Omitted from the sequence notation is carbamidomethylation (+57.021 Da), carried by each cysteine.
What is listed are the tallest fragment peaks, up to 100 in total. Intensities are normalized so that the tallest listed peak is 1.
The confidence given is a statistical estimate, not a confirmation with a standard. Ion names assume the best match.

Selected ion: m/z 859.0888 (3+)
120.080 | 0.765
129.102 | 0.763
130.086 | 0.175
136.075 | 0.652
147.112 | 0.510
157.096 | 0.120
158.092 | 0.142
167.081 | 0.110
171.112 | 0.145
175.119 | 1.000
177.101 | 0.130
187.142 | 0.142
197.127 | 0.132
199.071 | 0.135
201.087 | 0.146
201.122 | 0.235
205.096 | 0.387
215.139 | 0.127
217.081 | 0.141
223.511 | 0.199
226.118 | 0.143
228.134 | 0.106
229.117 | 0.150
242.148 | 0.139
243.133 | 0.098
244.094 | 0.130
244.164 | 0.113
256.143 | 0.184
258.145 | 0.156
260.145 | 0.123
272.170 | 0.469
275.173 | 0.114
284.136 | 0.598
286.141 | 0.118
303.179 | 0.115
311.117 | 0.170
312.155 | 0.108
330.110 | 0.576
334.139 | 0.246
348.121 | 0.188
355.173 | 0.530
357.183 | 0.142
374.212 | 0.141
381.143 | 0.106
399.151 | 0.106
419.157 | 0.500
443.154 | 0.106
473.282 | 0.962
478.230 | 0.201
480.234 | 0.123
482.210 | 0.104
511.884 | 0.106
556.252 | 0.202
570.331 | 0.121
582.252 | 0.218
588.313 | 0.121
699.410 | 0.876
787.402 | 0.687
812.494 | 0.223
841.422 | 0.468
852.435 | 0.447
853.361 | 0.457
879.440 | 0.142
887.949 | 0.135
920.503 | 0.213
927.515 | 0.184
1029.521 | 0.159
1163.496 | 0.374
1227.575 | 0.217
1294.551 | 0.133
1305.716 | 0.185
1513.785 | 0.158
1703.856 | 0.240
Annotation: y1 = 147.112, y2 = 275.173, y11 = 1305.716, y15 = 1703.856, y15^2+ = 852.435, y16^2+ = 887.949, y18^2+ = 1029.521, b2 = 217.081, b3 = 348.121, b4 = 419.157, y1-H2O = 129.102, y1-NH3 = 130.086, y2-NH3 = 258.145, y5-NH3^2+ = 312.155, y16-NH3^2+ = 879.440, b2-H2O = 199.071, b3-H2O = 330.110, int(APG) = 226.118, int(PWA) = 355.173, int(PGEN(deam)) = 399.151
Proposed peptides:
#1 ESMAVPWAPGEN(deam)AVLRPEHDIQK, probability 85%
#2 other, probability 15%
Elemental formula: C113H175N31O36S
Theoretical neutral mass: 2574.2537 Da
Mass error: -3.5 ppm
Intensity explained: 28%
Bond coverage: 9 of 22
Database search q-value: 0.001
Protein's organism: Mus musculus
Order not fixed by the main ion series: E1-S2, P6-W7, P9-N12, A13-I21

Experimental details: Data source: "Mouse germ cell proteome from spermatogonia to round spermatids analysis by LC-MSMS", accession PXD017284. The sample was obtained from Mus musculus. Experimental condition: material: male germ cells; time: round spermatids; fraction: fraction 1. Enzyme used for proteolysis: trypsin. Fragment spectra were generated by HCD and measured on Q Exactive HF.